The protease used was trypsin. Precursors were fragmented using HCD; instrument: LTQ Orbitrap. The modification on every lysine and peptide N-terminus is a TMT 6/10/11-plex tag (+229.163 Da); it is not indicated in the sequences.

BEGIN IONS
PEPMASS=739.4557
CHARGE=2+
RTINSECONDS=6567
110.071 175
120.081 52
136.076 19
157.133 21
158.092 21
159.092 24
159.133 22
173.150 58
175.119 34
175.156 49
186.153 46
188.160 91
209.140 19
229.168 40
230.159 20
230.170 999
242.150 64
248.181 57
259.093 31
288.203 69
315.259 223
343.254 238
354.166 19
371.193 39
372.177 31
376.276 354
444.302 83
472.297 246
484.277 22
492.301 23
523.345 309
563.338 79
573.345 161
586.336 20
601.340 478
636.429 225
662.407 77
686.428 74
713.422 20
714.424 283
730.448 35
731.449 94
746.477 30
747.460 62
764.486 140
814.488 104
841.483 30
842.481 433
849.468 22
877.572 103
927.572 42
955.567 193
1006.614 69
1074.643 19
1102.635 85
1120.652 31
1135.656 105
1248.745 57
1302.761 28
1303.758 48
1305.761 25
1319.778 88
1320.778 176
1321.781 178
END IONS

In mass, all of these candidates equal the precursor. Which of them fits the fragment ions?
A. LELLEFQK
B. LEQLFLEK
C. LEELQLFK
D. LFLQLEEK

Final answer: C, LEELQLFK.

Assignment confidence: fairly confident
Other contenders: LEELQIFK - doubtful
What each peak is, taking the likeliest candidate:
120.081: imm. F
230.170: cleaved tag
242.150: internal-LQ
259.093: internal-EE
315.259: a1
343.254: b1
354.166: internal-EEL-H2O
371.193: internal-ELQ
372.177: internal-EEL
376.276: y1
444.302: a2
472.297: b2
484.277: internal-ELQL
523.345: y2
573.345: a3
601.340: b3
636.429: y3
686.428: a4
714.424: b4
730.448: p-H2O++
746.477: y4-H2O
747.460: y4-NH3
764.486: y4
814.488: a5
842.481: b5
877.572: y5
927.572: a6
955.567: b6
1006.614: y6
1074.643: a7
1102.635: b7
1135.656: y7